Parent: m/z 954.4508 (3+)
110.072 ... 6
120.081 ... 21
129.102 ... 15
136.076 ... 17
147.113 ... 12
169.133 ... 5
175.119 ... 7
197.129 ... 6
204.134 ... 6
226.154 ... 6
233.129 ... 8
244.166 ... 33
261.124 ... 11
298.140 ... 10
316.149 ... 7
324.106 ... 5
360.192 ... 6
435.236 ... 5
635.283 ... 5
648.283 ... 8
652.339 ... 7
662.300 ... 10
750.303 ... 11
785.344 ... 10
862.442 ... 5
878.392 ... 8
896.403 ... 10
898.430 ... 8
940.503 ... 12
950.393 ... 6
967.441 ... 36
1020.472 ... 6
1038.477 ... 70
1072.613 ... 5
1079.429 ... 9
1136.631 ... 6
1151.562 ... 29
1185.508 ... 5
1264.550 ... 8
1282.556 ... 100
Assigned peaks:
immonium H 110.072
immonium F 120.081
y1-H2O 129.102
y1 147.113
y2 204.134
y3-NH3 316.149
b2 324.106
b8-H3PO4(2+) 435.236
int(PGDDLH) 635.283
y6 648.283
b5 662.300
y7 785.344
b7-H2O 878.392
b7 896.403
y8 898.430
b9-H3PO4 940.503
b8 967.441
b9-H2O 1020.472
b9 1038.477
b10 1151.562
y11 1185.508
y12-H2O 1264.550
y12 1282.556
Sequence: RS[Phospho]PLQSFAAIVDTLPGDDLHDAEEGK - highly likely
Modifications: phosphorylation on S2; Elemental formula: C120H190N33O46P; Mass error: +0.9 ppm; Intensity explained: 72%; Backbone bonds with an ion: 13 of 25; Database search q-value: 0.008; Neutral mass: 2860.331 Da; Order not fixed by the main ion series: R1-S2, P3-Q5, S6-F7, V11-L14, G16-D18, D21-E24

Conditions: Species in the dataset: Spodoptera frugiperda and Trichoplusia ni. Protease used: trypsin. Note that fragments of known charge are reported as if singly charged.